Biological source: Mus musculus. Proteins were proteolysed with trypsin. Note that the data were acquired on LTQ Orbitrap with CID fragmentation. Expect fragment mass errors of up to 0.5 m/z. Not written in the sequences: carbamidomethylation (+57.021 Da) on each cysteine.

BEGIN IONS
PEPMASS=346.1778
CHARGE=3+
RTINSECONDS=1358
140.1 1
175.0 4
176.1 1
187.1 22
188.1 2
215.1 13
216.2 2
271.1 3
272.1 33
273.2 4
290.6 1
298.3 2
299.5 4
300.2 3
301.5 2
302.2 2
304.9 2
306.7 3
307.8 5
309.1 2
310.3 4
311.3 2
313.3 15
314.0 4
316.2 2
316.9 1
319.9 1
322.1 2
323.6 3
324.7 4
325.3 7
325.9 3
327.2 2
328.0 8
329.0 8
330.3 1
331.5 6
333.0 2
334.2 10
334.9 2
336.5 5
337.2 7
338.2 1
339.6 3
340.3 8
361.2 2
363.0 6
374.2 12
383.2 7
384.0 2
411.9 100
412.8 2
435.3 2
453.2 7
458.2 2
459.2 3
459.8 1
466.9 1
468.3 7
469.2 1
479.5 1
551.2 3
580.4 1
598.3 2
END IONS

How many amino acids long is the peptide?
Number of residues: 9.

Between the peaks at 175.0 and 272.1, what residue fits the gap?
The gap is 97.1, which matches proline (P), residue mass 97.1.

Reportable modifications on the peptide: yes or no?
Yes, the peptide has phosphorylation on S7.

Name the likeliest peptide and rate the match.
1) TLTGPKS(ph)PR, probability 0.99

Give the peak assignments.
y1 (175.0); b4^2 or a2 (187.1); b2 (215.1); y2 (272.1); b7-H3PO4^2 (334.2); y6^2 (361.2); b7-H2O^2 (374.2); y7^2 (411.9); y8^2 (468.3)

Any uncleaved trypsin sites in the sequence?
1 found, after K6.

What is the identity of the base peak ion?
Ion: y7^2. m/z: 411.9. Corresponds to the last 7 residues (TGPKSPR), charge 2+.

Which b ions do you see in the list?
b2.

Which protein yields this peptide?
Centrosomal protein of 120 kDa (Cep120, Q7TSG1), residues 374 to 382.